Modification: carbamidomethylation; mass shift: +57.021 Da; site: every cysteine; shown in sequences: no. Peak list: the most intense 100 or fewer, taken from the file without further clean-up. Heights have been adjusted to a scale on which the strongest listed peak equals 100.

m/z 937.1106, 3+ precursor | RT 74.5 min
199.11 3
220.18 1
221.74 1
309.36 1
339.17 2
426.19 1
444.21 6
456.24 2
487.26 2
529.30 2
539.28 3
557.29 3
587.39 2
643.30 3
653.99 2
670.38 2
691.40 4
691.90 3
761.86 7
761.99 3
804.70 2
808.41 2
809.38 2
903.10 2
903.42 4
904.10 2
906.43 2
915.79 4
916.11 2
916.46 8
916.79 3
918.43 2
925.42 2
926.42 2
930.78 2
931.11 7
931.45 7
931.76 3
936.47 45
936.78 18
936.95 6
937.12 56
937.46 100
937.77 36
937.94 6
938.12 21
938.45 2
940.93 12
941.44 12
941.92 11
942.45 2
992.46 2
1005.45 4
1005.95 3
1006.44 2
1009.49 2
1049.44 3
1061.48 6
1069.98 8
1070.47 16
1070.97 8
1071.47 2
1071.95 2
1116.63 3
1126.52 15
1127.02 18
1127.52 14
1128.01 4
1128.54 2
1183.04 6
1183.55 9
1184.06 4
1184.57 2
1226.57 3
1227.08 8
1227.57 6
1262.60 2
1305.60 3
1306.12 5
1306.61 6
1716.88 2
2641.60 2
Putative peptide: TPSASILEEPLTEQNHADCLDSAGPR as its M+1 isotope (0.90)
PTMs: only the fixed ones; Calculated mass: 2807.3032 Da; Bond coverage: 10 of 25; Organism: Homo sapiens; Stretches of unproven order: S3-A4, P10-H16, A17-D21, S22-R26
Ions assigned:
487.26 y5
1061.48 y10
940.93 y17^2+
1005.45 y18^2+
1069.98 y19^2+
1126.52 y20^2+
1183.04 y21^2+
1226.57 y22^2+
1305.60 y24^2+
903.10 y25^3+
199.11 b2
444.21 b5
557.29 b6
670.38 b7
339.17 b4-H2O
426.19 b5-H2O
539.28 b6-H2O
529.30 a6
930.78 p-H2O^3+
931.11 p-NH3^3+
936.78 p^3+
931.45 p-NH3^3+ iso1
937.12 p^3+ iso1
937.46 p^3+ iso2
941.44 y17^2+ iso1
1005.95 y18^2+ iso1
1127.02 y20^2+ iso1
1127.52 y20^2+ iso2
1183.55 y21^2+ iso1
1184.06 y21^2+ iso2
1184.57 y21^2+ iso3
1227.08 y22^2+ iso1
1227.57 y22^2+ iso2

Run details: The sample originates from Homo sapiens. Recorded for this sample: strain: U2OS; treatment: hydroxyurea; time: 24 h; extract: His10-SUMO-2 conjugate purification (denaturing). Enzymatic digestion was performed using trypsin. These are HCD spectra.